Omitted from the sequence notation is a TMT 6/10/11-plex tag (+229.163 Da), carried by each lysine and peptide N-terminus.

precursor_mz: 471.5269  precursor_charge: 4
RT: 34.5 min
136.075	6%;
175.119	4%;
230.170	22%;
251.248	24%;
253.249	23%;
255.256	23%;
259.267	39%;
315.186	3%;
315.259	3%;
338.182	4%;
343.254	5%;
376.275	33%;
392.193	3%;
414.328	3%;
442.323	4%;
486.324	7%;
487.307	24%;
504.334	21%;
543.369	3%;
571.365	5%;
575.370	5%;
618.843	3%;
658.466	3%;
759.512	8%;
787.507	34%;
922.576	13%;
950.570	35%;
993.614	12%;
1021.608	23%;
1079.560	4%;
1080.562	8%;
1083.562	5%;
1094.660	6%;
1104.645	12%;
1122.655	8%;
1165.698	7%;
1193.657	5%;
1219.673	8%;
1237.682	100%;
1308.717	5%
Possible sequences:
- AKEYATDAAQK 99%
Modifications: only the fixed ones
Chemical formula: C75[13C]12H142N17[15N]3O25
Intensity explained: 69%
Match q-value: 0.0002
Protein's organism: Pisum sativum
Observed mass: 1882.078 Da
Fragment assignments: immonium Y = 136.075, cleaved tag = 230.170, y1 = 376.275, y2-18 = 486.324, y2-17 = 487.307, y2 = 504.334, y3 = 575.370, b2 = 658.466, a3 = 759.512, b3 = 787.507, a4 = 922.576, b4 = 950.570, a5 = 993.614, b5 = 1021.608, y8-17 = 1079.560, a6 = 1094.660, b6-18 = 1104.645, b6 = 1122.655, b7-18 = 1219.673, b7 = 1237.682, b8 = 1308.717

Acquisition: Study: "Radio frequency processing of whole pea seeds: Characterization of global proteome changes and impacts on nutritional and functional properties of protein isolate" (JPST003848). Sampled organism(s): Lathyrus oleraceus subsp. oleraceus. The digestion used trypsin. The mass spectrometer used for acquisition was Q Exactive.